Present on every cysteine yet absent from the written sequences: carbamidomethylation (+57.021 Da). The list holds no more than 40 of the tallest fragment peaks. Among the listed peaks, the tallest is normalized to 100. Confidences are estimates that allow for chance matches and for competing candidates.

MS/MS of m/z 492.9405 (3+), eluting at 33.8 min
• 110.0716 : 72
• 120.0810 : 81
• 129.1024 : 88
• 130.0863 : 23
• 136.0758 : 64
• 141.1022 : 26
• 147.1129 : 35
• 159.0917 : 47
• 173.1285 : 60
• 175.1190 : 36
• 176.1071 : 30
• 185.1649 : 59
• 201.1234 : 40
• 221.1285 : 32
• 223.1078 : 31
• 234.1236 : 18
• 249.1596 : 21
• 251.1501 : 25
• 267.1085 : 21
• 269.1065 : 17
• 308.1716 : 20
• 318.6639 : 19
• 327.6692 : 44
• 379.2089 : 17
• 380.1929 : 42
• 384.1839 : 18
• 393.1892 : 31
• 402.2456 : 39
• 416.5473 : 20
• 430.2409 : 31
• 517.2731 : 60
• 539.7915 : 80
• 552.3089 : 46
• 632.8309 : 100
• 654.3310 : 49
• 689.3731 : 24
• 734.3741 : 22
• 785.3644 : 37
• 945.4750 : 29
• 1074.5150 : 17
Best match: VLWHRPIEGQGGK
Match probability: 0.90
Chemical formula: C67H105N21O17 | Calculated monoisotopic mass: 1475.7997 Da | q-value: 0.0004 | Observed mass: 1475.800 Da
Peaks accounted for:
y1 147.11
y10 2+ 539.79
y11 2+ 632.83
y12 2+ 689.37
y1-H2O 129.10
y1-NH3 130.09
a2 185.16
immonium H 110.07
immonium W 159.09

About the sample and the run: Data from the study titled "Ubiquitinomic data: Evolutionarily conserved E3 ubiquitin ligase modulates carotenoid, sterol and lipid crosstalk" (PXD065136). Source organism: Phaffia rhodozyma. Sample details: strain: CBS 6938; genotype: wild type; material: cells; time: 12 h culture; extract: K-ε-GG ubiquitin remnant peptide enrichment. The digesting enzyme was trypsin. Which instrument and fragmentation? Q Exactive HF-X and HCD.